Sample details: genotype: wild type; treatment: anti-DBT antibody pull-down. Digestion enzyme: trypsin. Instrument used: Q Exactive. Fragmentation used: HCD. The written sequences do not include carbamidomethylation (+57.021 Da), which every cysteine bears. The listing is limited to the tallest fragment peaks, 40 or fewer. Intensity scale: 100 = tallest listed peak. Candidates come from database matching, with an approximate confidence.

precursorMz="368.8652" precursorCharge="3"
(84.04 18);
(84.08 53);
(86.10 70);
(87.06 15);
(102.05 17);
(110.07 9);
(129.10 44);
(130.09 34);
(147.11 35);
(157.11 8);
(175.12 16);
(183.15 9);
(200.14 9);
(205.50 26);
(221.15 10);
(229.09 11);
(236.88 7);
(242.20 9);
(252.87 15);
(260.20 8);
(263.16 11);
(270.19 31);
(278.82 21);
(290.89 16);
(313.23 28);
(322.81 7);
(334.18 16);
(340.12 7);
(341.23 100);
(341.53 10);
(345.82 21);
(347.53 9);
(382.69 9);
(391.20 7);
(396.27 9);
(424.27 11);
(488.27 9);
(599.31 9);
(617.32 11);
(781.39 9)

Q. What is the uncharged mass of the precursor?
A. 1103.574 Da; that is (m/z − 1.00728) times 3.

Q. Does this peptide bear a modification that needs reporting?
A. Yes. Modification(s): oxidation on M4.

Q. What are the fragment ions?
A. 147.11 (y1) | 260.20 (y2) | 617.32 (y5) | 382.69 (y6²⁺) | 270.19 (b2) | 341.23 (b3) | 488.27 (b4) | 129.10 (y1-H2O) | 130.09 (y1-NH3) | 599.31 (y5-H2O) | 424.27 (b4-CH4SO) | 781.39 (b7-CH4SO) | 242.20 (a2) | 313.23 (a3) | 347.53 (p-CH4SO³⁺) | 229.09 (int. NN) | 84.04 (imm(E-H2O)) | 84.08 (imm(K-NH3)) | 86.10 (imm(L/I)) | 87.06 (imm(N)) | 102.05 (imm(E))

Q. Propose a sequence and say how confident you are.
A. RLAM[Oxidation]ENNIK - 0.99

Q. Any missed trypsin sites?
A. Yes: after R1 (1 in all).

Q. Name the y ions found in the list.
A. y1, y2, y5 and y6.